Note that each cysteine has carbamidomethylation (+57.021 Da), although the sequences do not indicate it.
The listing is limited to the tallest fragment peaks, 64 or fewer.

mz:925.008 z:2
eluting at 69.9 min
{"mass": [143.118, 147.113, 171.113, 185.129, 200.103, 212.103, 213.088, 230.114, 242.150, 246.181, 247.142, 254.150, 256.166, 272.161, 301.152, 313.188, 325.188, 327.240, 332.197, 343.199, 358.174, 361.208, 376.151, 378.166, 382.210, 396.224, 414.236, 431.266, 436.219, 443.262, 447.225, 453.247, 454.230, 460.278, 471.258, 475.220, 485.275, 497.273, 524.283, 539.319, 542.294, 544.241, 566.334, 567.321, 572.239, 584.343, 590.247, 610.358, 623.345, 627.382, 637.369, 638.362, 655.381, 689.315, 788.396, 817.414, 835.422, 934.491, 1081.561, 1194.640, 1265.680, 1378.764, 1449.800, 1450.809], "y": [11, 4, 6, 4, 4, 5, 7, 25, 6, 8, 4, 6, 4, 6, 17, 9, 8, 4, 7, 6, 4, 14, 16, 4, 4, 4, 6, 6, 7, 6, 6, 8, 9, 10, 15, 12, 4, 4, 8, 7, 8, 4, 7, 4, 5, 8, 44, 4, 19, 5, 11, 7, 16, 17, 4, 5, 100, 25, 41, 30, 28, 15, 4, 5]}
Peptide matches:
* GITQALAIFVPDYVDVK, probability 99%
Molecular formula: C87H137N19O25; Monoisotopic mass: 1848.0033 Da; Intensity explained: 87%; Source protein: Mitochondrial acidic protein MAM33 (FUG_LOCUS244940, A0A2H3FM51); Residues: 256-272; Organism: Gibberella zeae
Peak assignments:
- 143.118: a2
- 147.113: y1
- 171.113: b2
- 185.129: internal-AL
- 200.103: internal-QA
- 212.103: internal-TQ-H2O
- 213.088: internal-PD
- 230.114: internal-TQ
- 246.181: y2
- 247.142: internal-FV
- 254.150: b3-H2O
- 256.166: internal-ALA
- 272.161: b3
- 301.152: internal-TQA
- 313.188: internal-QAL
- 332.197: internal-AIF
- 343.199: y3-H2O
- 361.208: y3
- 376.151: internal-PDY
- 378.166: internal-DYV
- 382.210: b4-H2O
- 414.236: internal-ITQA
- 431.266: internal-AIFV
- 443.262: a5
- 453.247: b5-H2O
- 454.230: b5-NH3
- 460.278: y4
- 471.258: b5
- 475.220: internal-VPDY
- 566.334: b6-H2O
- 567.321: b6-NH3
- 584.343: b6
- 590.247: internal-PDYVD
- 623.345: y5
- 627.382: a7
- 637.369: b7-H2O
- 655.381: b7
- 689.315: internal-PDYVDV
- 817.414: y7-H2O
- 835.422: y7
- 934.491: y8
- 1081.561: y9
- 1194.640: y10
- 1265.680: y11
- 1378.764: y12
- 1449.800: y13
- 1450.809: y13 isotope

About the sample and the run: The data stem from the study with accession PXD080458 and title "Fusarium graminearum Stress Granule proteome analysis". This sample is of Fusarium graminearum origin. Conditions of this sample: extract: stress granule-enriched fraction. Enzymatic digestion was performed using trypsin. Data were collected on Q Exactive.